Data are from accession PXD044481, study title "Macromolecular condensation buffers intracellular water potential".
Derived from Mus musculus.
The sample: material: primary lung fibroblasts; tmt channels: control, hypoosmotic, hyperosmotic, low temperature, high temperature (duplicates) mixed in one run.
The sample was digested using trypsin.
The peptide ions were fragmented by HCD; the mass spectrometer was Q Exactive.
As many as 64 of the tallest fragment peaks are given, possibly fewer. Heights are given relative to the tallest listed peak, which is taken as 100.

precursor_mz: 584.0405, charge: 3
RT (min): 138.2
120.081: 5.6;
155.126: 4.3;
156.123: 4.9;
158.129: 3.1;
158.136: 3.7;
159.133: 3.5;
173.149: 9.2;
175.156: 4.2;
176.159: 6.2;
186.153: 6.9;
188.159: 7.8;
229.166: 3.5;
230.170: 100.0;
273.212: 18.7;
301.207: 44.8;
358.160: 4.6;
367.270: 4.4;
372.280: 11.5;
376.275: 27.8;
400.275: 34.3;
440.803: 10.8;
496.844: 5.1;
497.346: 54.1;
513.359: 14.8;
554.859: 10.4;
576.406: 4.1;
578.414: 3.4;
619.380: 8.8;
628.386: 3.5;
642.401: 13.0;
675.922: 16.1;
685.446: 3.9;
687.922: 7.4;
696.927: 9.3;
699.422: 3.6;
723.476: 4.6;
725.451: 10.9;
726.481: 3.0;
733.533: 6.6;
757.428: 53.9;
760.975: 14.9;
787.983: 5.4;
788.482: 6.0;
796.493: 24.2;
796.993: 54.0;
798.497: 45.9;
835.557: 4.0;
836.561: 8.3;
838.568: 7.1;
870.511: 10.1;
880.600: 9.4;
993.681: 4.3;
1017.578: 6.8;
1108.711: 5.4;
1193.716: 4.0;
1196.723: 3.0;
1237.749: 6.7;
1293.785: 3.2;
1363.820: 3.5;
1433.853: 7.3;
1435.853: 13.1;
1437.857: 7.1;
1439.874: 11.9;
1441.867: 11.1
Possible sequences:
* (+229.16)-AVLEDIFK(+229.16)K(+229.16) (99%)
Elemental formula: C74[13C]12H143N14[15N]3O20
Monoisotopic mass: 1749.1009 Da
Precursor error: -0.7 ppm
Matched intensity: 60%
Backbone bonds with an ion: 8 of 8
Source protein: Peptidyl-prolyl cis-trans isomerase FKBP7 (Fkbp7, O54998)
Protein positions: 188-196
Observed mass: 1749.100 Da
Residues the ladder does not order: none
Matched peaks:
120.081: 5.6 [imm. F];
155.126: 4.3 [?];
156.123: 4.9 [?];
158.129: 3.1 [?];
158.136: 3.7 [?];
159.133: 3.5 [?];
173.149: 9.2 [?];
175.156: 4.2 [?];
176.159: 6.2 [?];
186.153: 6.9 [?];
188.159: 7.8 [?];
229.166: 3.5 [?];
230.170: 100.0 [cleaved tag];
273.212: 18.7 [a1];
301.207: 44.8 [b1];
358.160: 4.6 [int LED];
367.270: 4.4 [y2²⁺];
372.280: 11.5 [a2];
376.275: 27.8 [y1];
400.275: 34.3 [b2];
440.803: 10.8 [y3²⁺];
496.844: 5.1 [?];
497.346: 54.1 [y4²⁺];
513.359: 14.8 [b3];
554.859: 10.4 [y5²⁺];
576.406: 4.1 [?];
578.414: 3.4 [?];
619.380: 8.8 [y6²⁺];
628.386: 3.5 [?];
642.401: 13.0 [b4];
675.922: 16.1 [y7²⁺];
685.446: 3.9 [?];
687.922: 7.4 [b8²⁺];
696.927: 9.3 [?];
699.422: 3.6 [?];
723.476: 4.6 [?];
725.451: 10.9 [y8²⁺];
726.481: 3.0 [?];
733.533: 6.6 [y2];
757.428: 53.9 [b5];
760.975: 14.9 [?];
787.983: 5.4 [?];
788.482: 6.0 [?];
796.493: 24.2 [?];
796.993: 54.0 [?];
798.497: 45.9 [?];
835.557: 4.0 [?];
836.561: 8.3 [?];
838.568: 7.1 [?];
870.511: 10.1 [b6];
880.600: 9.4 [y3];
993.681: 4.3 [y4];
1017.578: 6.8 [b7];
1108.711: 5.4 [y5];
1193.716: 4.0 [?];
1196.723: 3.0 [?];
1237.749: 6.7 [y6];
1293.785: 3.2 [?];
1363.820: 3.5 [?];
1433.853: 7.3 [?];
1435.853: 13.1 [?];
1437.857: 7.1 [?];
1439.874: 11.9 [?];
1441.867: 11.1 [?]